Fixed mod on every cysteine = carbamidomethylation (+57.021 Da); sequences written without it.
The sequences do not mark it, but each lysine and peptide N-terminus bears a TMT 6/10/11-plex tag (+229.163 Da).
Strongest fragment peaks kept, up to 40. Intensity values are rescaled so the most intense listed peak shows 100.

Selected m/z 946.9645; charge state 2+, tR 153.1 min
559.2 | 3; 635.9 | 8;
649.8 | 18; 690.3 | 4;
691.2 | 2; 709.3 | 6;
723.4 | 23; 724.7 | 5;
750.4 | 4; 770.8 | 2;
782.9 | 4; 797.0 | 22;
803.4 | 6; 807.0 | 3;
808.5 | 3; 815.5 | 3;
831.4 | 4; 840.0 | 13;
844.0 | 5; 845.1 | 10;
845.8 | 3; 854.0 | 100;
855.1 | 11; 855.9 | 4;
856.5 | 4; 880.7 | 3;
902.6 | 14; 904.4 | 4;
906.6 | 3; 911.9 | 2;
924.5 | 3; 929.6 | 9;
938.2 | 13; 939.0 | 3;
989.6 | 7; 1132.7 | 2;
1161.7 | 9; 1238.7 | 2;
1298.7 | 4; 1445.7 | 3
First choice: LSEMLWGDHFFNPA - 0.99
Mods: only the fixed ones
Mass error: +0.8 ppm
Matched intensity: 67%
Bonds covered: 9 of 13
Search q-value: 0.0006
Neutral mass: 1891.914 Da
Specificity: one end was not made by the enzyme
Explained peaks:
559.2 | 3 b3; 635.9 | 8 none;
649.8 | 18 b9 2+; 690.3 | 4 b4;
691.2 | 2 none; 709.3 | 6 none;
723.4 | 23 b10 2+ or y12-H2O 2+; 724.7 | 5 none;
750.4 | 4 none; 770.8 | 2 none;
782.9 | 4 none; 797.0 | 22 b11 2+;
803.4 | 6 b5; 807.0 | 3 none;
808.5 | 3 none; 815.5 | 3 none;
831.4 | 4 none; 840.0 | 13 none;
844.0 | 5 none; 845.1 | 10 b12-H2O 2+;
845.8 | 3 none; 854.0 | 100 b12 2+;
855.1 | 11 none; 855.9 | 4 none;
856.5 | 4 none; 880.7 | 3 none;
902.6 | 14 b13 2+; 904.4 | 4 y8;
906.6 | 3 none; 911.9 | 2 none;
924.5 | 3 none; 929.6 | 9 none;
938.2 | 13 precursor-H2O 2+; 939.0 | 3 none;
989.6 | 7 b6; 1132.7 | 2 none;
1161.7 | 9 b8; 1238.7 | 2 none;
1298.7 | 4 b9; 1445.7 | 3 none

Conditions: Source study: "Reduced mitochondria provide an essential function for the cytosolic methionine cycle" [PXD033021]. Biological source: Paratrimastix pyriformis. Recorded for this sample: material: cells; tmt channels: differential centrifugation subcellular fractions (LOPIT). Protease used: trypsin. Spectra from Orbitrap Fusion, fragmentation method CID. Fragment m/z values are accurate only to about 0.5.